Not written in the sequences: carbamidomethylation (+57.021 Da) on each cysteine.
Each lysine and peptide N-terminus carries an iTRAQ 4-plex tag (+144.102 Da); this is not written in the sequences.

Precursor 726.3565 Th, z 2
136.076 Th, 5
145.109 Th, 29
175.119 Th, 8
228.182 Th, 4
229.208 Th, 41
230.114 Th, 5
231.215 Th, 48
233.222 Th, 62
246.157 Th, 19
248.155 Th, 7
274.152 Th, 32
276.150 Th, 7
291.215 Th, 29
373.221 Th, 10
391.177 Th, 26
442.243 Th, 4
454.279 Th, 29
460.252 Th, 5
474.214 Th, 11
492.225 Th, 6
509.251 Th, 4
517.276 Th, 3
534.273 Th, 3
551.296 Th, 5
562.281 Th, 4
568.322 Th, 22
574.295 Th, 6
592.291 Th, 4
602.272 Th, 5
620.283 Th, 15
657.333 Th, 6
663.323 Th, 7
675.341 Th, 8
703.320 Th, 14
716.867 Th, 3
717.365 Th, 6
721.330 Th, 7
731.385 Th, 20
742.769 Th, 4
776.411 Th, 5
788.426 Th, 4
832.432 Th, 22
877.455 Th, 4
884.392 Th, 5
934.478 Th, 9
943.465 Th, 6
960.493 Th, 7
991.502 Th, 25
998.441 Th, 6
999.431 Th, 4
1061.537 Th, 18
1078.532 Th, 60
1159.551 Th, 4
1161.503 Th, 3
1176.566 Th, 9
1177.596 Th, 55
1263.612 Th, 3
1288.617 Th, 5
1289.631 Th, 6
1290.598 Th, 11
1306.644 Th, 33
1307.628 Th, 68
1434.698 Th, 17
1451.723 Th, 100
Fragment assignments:
136.076 imm Y
145.109 cleaved tag
248.155 a1
276.150 b1
291.215 y1
391.177 b2
454.279 y2
474.214 b3-H2O
492.225 b3
551.296 y3-NH3
568.322 y3
592.291 a4
602.272 b4-H2O
620.283 b4
703.320 b5-H2O
721.330 b5
731.385 y4
832.432 y5
884.392 b6
943.465 y6-NH3
960.493 y6
998.441 b7
1061.537 y7
1161.503 b8
1176.566 y8
Top candidate: MDTQTYNYK
Confidence: almost certain, 99%
Could also be: -
Mods: only the fixed ones | Molecular formula: C58[13C]6H98N14[15N]2O20S | Theoretical neutral mass: 1450.7006 Da | Precursor mass error: -1.5 ppm | Share of listed intensity explained: 31% | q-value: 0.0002 | Precursor neutral mass: 1450.698 Da | Residues whose order the peaks leave open: none
Another precursor seems to contribute: EVSGGTITQQMR [z=2] - y1 175.119, b2 373.221, b3 460.252, b4 517.276, y4 562.281, b5 574.295, y5 663.323, b6 675.341, y6 776.411, b7 788.426, y7 877.455, y8 934.478, y9 991.502, y10 1078.532, y11 1177.596

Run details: Species sampled: Neisseria gonorrhoeae. Conditions of this sample: material: cells; medium: GC agar; time: 20 h growth; extract: whole-cell lysate, tryptic peptides; itraq channels: reference strain ATCC 49226 (114) and three cephalosporin-resistant clinical isolates (115, 116, 117). Digestion of the proteins employed trypsin. Instrument used: Q Exactive.